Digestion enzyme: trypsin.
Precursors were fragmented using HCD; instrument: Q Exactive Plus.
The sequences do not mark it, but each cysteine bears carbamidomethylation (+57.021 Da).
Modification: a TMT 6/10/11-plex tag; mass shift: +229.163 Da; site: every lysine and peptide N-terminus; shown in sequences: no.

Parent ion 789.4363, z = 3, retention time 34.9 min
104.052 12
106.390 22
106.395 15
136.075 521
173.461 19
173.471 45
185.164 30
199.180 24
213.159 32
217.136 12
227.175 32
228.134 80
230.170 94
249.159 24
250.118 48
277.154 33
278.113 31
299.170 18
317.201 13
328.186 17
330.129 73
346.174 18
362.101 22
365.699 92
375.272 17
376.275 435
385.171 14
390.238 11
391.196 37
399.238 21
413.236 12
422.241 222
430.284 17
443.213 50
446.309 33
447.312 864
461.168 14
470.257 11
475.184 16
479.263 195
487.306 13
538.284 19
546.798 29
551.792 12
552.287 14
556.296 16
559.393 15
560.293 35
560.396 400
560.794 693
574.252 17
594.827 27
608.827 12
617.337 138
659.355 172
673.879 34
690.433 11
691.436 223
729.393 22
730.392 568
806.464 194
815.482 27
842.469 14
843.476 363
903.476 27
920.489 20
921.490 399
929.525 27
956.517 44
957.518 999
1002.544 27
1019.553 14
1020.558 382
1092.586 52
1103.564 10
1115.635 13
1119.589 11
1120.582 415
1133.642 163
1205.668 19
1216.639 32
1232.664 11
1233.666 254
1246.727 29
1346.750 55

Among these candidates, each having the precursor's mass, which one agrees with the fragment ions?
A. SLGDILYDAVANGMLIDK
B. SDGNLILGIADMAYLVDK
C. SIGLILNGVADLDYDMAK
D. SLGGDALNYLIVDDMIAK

D fits best.

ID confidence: very high
Ion assignments:
Imm-M: 104.05
Imm-Y: 136.08
int IV-CO: 185.16
int LI-CO: 199.18
int IV: 213.16
int LI: 227.18
int LN: 228.13
cleaved tag: 230.17
int YL-CO: 249.16
int NY-CO: 250.12
int YL: 277.15
int NY: 278.11
int ALN: 299.17
b1: 317.20
int IVD: 328.19
int VDD: 330.13
int DDM: 362.10
y1: 376.28
int YLI: 390.24
int LNY: 391.20
b2: 430.28
int IVDD: 443.21
y2: 447.31
int VDDM: 461.17
int DDMI: 475.18
b3: 487.31
y3: 560.40
b5: 659.36
y4: 691.44
b6: 730.39
y5: 806.46
a7: 815.48
b7: 843.48
y6-H2O: 903.48
y6: 921.49
a8: 929.53
b8: 957.52
y7-H2O: 1002.54
y7: 1020.56
a9: 1092.59
b9-NH3: 1103.56
y8-H2O: 1115.64
b9: 1120.58
y8: 1133.64
a10: 1205.67
b10-NH3: 1216.64
b10: 1233.67
y9: 1246.73
b11: 1346.75